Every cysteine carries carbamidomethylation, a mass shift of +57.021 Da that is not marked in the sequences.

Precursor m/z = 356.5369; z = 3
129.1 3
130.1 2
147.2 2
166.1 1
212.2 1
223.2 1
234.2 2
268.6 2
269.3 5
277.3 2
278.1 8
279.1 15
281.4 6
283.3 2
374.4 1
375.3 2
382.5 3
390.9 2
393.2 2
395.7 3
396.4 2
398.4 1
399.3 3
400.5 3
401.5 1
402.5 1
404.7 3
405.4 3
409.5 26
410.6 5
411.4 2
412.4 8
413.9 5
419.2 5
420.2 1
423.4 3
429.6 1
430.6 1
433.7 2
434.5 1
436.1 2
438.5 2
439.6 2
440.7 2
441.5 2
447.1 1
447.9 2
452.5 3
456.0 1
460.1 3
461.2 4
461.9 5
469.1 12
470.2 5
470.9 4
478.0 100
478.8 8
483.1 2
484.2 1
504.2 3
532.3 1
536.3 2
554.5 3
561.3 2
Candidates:
1. IHRELGNTK (0.99)
Modifications: none | Theoretical neutral mass: 1066.5883 Da | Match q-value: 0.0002 | Source protein: diguanylate cyclase (B9G79_00860, A0A1Z3N416) | Position in protein: 249-257 | Taxon: Bdellovibrio bacteriovorus | Stretches of unproven order: R3-L5, G6-K9
Interpreted peaks: 419.2 is y(4), 409.5 is y(7)^2, 478.0 is y(8)^2, 469.1 is y(8)-18^2 or y(8)-17^2, 420.2 is y(4)+i

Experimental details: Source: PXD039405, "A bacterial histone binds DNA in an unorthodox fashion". Experimental condition: organism: Bdellovibrio bacteriovorus; material: cells; extract: sucrose gradient top fraction (soluble cytosolic proteins); method: LTQ Orbitrap Velos, CID, 120 min stepped gradient. Digestion: trypsin. The spectra were recorded with CID fragmentation. MS2 resolution: low (0.5 m/z tolerance).